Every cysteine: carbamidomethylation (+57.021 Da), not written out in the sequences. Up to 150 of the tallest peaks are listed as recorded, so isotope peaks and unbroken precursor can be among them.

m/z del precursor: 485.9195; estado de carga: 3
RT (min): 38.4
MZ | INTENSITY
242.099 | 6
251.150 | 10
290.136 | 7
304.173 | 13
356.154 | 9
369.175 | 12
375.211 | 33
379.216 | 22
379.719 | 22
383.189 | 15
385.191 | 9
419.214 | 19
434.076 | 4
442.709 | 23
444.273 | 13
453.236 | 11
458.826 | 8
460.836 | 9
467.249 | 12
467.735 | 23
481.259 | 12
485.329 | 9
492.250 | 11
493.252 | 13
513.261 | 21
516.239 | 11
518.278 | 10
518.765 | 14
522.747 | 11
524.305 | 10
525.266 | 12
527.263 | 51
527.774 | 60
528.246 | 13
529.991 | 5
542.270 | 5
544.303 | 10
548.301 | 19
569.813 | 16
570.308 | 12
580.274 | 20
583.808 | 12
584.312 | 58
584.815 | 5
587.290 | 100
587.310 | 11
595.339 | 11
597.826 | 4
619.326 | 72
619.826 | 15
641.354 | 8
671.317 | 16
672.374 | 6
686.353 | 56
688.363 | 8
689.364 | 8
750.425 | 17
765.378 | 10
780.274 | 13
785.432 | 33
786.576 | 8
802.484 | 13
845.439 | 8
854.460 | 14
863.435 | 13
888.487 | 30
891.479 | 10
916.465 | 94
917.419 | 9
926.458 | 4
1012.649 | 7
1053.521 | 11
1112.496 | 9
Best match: AFRPDVVMHLAAE, secure, 99%
Elemental formula: C65H102N18O18S | Precursor error: +1.8 ppm | Share of listed intensity explained: 41% | Backbone bonds with an ion: 8 of 12 | Protein: dTDP-glucose 4,6-dehydratase (rfbB, A0A0H3CDX1) | Organism: Caulobacter vibrioides | Observed mass: 1454.737 Da | Peptide ends: one end was not made by the enzyme | Residues whose order the peaks leave open: A1-R3, P4-D5, A12-E13
Peak identities:
587.290  b5
916.465  b8
619.326  b11 2+
686.353  b6
527.263  b9 2+
785.432  b7
375.211  b3
671.317  y6
619.826  b11 2+ isotope
304.173  int FR
481.259  int VMHL
583.808  b10 2+
1053.521  b9
251.150  int HL
290.136  y3

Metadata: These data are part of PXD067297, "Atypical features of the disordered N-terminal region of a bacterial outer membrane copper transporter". Species of origin: Caulobacter vibrioides NA1000. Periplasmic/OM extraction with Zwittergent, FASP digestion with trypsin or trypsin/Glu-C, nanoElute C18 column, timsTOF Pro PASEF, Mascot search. Recorded for this sample: strain: NA1000; medium: PYE. The peptides come from proteins digested with trypsin. Acquisition instrument: timsTOF Pro.